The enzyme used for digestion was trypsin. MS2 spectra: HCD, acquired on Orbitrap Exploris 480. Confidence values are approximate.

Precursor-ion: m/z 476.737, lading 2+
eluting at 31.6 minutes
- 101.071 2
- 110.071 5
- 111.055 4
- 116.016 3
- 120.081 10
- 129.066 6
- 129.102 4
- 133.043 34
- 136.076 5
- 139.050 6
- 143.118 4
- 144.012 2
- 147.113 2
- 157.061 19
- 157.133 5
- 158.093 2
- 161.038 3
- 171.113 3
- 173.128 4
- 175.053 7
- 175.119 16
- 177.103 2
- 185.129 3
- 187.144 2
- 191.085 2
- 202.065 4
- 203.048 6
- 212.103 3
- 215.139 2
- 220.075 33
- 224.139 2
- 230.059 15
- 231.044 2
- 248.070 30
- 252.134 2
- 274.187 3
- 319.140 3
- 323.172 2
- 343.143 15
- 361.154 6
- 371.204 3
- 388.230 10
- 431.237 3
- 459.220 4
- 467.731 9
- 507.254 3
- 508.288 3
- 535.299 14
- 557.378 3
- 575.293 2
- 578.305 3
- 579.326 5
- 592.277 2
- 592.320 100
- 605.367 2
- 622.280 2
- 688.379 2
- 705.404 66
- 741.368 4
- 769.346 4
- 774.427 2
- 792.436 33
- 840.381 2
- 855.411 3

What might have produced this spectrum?
C(+57.02)SLGFNVR
Reliability: 99%
Could also be: none close

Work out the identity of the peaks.
120.081 imm F
133.043 a1
143.118 LG-CO internal
158.093 y1-NH3
171.113 LG internal
175.119 y1
220.075 a2
230.059 b2-H2O
248.070 b2
274.187 y2
319.140 GFN internal
343.143 b3-H2O
361.154 b3
371.204 y3-NH3
388.230 y3
467.731 p-H2O(2+)
535.299 y4
575.293 y5-NH3
592.320 y5
688.379 y6-NH3
705.404 y6
774.427 y7-H2O
792.436 y7

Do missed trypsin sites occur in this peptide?
It has none.